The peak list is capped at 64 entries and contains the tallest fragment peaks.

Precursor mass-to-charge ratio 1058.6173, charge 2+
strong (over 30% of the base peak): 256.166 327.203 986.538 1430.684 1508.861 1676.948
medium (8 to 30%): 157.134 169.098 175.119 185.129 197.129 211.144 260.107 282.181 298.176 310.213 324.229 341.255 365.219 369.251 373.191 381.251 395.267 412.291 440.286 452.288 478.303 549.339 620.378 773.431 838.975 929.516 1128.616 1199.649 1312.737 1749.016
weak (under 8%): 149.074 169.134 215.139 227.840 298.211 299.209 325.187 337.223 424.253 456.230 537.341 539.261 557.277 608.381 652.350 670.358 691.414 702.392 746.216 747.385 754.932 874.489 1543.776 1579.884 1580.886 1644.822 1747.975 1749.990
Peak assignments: 175.12 = y1; 702.39 = y6; 773.43 = y7; 929.52 = y9; 986.54 = y10; 1128.62 = y12; 1199.65 = y13; 1312.74 = y14; 1508.86 = y16; 754.93 = y16++; 1579.88 = y17; 1676.95 = y18; 838.98 = y18++; 1747.98 = y19; 874.49 = y19++; 185.13 = b2; 256.17 = b3; 369.25 = b4; 440.29 = b5; 537.34 = b6; 608.38 = b7; 157.13 = a2; 341.26 = a4; 412.29 = a5; 169.10 = internal-AP; 169.13 = internal-PV-CO; 197.13 = internal-PV; 215.14 = internal-TL; 282.18 = internal-LAP; 298.21 = internal-LAL; 310.21 = internal-PVL; 327.20 = internal-LAAA; 365.22 = internal-PAPV; 381.25 = internal-APVL; 452.29 = internal-PVLAA; 478.30 = internal-PAPVL; 549.34 = internal-PAPVLA; 1580.89 = y17 13C
Interpretation: ALALAPAPVLAAAGGVAANQTLR [99%]
PTMs: none; Formula: C94H162N28O27; Mass error: +1.7 ppm; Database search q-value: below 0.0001; Neutral mass: 2115.220 Da

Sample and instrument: organism=Paracoccus denitrificans PD1222. Sample conditions: strain: PD1222; material: cells; time: mid-exponential phase; extract: SDS lysate, tryptic peptides (SP3). Peptides were generated by digestion with trypsin. MS used: Q Exactive.